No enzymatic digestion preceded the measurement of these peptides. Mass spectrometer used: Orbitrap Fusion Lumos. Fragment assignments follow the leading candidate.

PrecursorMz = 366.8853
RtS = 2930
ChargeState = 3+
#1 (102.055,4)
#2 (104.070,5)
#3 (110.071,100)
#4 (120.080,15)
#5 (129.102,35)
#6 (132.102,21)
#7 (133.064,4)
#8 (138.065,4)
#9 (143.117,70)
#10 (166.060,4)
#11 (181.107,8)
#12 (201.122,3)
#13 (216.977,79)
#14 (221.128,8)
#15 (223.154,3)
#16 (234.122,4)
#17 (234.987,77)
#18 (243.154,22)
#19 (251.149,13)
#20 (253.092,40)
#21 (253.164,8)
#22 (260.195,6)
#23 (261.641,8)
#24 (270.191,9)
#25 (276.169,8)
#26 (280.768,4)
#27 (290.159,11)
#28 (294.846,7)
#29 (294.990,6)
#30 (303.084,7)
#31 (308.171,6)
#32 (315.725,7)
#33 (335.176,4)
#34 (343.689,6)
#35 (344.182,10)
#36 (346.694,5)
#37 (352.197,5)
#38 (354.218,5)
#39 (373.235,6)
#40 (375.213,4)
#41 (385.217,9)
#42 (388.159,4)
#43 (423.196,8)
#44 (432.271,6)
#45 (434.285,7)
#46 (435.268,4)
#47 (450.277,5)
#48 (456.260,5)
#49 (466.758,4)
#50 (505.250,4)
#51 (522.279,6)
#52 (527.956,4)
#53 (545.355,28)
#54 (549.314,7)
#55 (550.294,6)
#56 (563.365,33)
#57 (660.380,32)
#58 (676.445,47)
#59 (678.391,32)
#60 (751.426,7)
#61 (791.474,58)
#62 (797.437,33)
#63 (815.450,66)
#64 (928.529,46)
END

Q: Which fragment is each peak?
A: y1 +I 132.102, y2 +K 260.195, y4 +RF 563.365, y5 +L 676.445, y6 +D 791.474, y7 +H 928.529, b3 +GLH 308.171, b4 +D 423.196, b6^2 +LR 346.694, y4-18 545.355, y7-17^2 456.260, b3-18 290.159, a2 143.117, internal DLR 385.217, internal RFK 432.271, internal HDLR 522.279, H immonium 110.071, F immonium 120.080

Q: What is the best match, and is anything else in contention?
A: GLHDLRFKI, near certain